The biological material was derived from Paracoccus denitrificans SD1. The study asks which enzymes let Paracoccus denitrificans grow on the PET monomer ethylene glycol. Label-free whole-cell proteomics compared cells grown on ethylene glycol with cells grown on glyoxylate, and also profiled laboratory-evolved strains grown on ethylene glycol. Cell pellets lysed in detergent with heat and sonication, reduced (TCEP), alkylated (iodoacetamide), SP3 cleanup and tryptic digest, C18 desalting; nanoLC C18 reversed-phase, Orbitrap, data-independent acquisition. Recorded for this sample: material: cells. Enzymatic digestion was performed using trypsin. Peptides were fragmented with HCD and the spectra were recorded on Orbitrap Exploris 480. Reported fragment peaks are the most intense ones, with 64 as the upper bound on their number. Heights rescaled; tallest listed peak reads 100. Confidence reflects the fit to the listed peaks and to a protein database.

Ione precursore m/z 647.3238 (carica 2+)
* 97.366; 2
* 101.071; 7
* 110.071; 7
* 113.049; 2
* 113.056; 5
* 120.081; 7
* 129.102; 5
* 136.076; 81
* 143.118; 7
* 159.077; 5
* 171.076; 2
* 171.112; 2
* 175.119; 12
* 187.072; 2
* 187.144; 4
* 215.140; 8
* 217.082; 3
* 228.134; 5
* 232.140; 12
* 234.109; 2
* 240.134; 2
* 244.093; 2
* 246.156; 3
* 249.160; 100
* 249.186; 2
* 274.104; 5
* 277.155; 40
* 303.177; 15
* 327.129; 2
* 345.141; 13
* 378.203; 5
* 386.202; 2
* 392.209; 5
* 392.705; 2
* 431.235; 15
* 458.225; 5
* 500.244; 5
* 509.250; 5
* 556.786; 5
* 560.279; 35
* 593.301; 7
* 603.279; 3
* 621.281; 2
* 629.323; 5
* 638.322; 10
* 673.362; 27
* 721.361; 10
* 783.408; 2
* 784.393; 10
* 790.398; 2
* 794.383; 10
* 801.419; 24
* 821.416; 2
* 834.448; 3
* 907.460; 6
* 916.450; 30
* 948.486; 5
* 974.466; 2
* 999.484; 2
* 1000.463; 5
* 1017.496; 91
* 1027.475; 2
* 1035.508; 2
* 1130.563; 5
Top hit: YLTDQLEQAGR (high)
Chemical formula: C55H88N16O20
Source protein: Dihydropyrimidinase (Pden_4616, A1BAY5)
Location: 194-204
Organism: Paracoccus denitrificans
Order taken from the database: Y1-L2
Peak labels:
101.071 Q immonium
136.076 Y immonium
175.119 y1
187.144 int. LT-CO
215.140 int. LT
217.082 int. TD
232.140 y2
244.093 int. DQ
249.160 a2
277.155 b2
303.177 y3
327.129 int. TDQ-H2O
345.141 int. TDQ
378.203 b3
392.209 y7-H2O^2
392.705 y7-NH3^2
431.235 y4
458.225 int. LTDQ
500.244 y9-H2O^2
509.250 y9^2
556.786 y10-H2O^2
560.279 y5
603.279 b5-H2O
621.281 b5
638.322 precursor-H2O^2
673.362 y6
783.408 y7-H2O
784.393 y7-NH3
801.419 y7
916.450 y8
999.484 y9-H2O
1000.463 y9-NH3
1017.496 y9